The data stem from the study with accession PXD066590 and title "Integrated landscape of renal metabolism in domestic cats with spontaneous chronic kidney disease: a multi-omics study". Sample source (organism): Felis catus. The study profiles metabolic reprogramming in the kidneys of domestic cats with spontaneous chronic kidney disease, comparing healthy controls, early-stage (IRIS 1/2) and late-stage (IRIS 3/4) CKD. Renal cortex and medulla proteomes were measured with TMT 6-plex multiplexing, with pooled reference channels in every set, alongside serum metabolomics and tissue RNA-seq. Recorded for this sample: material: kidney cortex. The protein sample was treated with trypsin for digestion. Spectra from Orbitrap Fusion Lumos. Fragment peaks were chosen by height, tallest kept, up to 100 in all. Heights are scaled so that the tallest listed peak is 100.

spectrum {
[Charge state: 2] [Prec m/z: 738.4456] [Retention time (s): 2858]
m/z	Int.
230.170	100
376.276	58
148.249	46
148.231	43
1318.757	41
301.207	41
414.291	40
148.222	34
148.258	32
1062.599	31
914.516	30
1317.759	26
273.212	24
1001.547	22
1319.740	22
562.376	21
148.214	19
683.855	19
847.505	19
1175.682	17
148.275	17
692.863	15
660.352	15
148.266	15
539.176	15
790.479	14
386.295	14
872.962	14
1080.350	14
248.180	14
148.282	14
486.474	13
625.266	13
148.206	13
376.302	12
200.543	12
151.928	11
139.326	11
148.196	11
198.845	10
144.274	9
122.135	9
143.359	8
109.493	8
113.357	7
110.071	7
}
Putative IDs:
#1 [TMT6plex]-AISQGVESVK[TMT6plex] (confidence 99%)
Elemental formula: C59[13C]8H116N14[15N]2O20
Calculated mass: 1474.8761 Da
Error: +0.4 ppm
Bond coverage: 6 of 9
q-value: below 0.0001
Protein's organism: Felis catus
Measured neutral mass: 1474.877 Da
Peak identities: {"whole tag": 230.17, "a1": 273.21, "b1": 301.21, "y1": 376.28, "a2": 386.30, "b2": 414.29, "y3": 562.38, "y6": 847.51, "b7": 914.52, "b8": 1001.55, "y8": 1062.60, "y9": 1175.68}